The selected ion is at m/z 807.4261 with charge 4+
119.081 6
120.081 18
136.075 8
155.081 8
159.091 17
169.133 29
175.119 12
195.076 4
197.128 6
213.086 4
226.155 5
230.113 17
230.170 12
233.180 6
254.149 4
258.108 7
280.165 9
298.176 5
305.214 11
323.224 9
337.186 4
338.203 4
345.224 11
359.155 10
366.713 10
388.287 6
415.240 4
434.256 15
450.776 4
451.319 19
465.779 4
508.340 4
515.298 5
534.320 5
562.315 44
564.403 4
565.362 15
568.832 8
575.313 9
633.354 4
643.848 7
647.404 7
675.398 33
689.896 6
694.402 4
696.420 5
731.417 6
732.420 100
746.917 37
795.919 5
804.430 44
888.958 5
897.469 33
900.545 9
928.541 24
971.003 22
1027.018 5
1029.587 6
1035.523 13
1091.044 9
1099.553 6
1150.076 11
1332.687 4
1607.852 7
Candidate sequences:
1. [TMTpro]-EQLGPVTQEFWDNLEK[TMTpro]ETEGLR (prob. 99%)
Modifications: a TMTpro tag on the N-terminus and a TMTpro tag on K16
Chemical formula: C131[13C]14H226N32[15N]4O46
Matched intensity: 80%
Species: Homo sapiens
Neutral mass: 3225.675 Da
Residues the ladder does not order: P5-V6, K16-E17, T18-E19, G20-L21
What each peak is:
120.081 immonium F
155.081 int GP
159.091 immonium W
169.133 int PV-CO
175.119 y1
197.128 int PV
230.113 int TQ
254.149 int GPV
258.108 int QE
280.165 int PVT-H2O
298.176 int PVT
305.214 whole tag
345.224 y3
359.155 int TQE
434.256 b1
534.320 a2
562.315 b2
568.832 y7²⁺
575.313 y5
633.354 y8²⁺
647.404 a3
675.398 b3
689.896 y9²⁺
732.420 b4
746.917 y10²⁺
795.919 y11-NH3²⁺
804.430 y11²⁺
888.958 y12-NH3²⁺
897.469 y12²⁺
900.545 a6
928.541 b6
971.003 y13²⁺
1027.018 y14-NH3²⁺
1029.587 b7
1035.523 y14²⁺
1091.044 y15-NH3²⁺
1099.553 y15²⁺
1150.076 y16²⁺
1607.852 y11

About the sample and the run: Source organism: Homo sapiens. The protease used was trypsin. Fragment spectra were generated by HCD and measured on Orbitrap Exploris 480.